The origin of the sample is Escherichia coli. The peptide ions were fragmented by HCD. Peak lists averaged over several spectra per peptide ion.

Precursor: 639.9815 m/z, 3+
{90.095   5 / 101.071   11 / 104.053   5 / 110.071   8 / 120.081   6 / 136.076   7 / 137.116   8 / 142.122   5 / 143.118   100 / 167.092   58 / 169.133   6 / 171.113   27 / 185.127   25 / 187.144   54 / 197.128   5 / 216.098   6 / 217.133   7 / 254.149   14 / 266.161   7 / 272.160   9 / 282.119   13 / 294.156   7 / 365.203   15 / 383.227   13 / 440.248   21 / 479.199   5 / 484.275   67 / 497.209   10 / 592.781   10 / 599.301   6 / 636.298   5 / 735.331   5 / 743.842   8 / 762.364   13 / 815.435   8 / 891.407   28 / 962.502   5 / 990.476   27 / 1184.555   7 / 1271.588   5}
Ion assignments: 110.071: imm(H); 136.076: imm(Y); 143.118: a2; 167.092: y2^2; 171.113: b2; 254.149: b3-H2O; 272.160: b3; 497.209: int(NTSH[+57.0215]); 962.502: b9-H2O
Leading candidate: GITINTSH[+57.0215]VEYDTPTR[+57.0215]
Est. probability: 45%
Runners-up: GITINTSHVE[+57.0215]YDTPTR[+57.0215] - 5%; GITINTSHVEYD[+57.0215]TPTR[+57.0215] - 5%
Positional isomers that this scan does not fully resolve.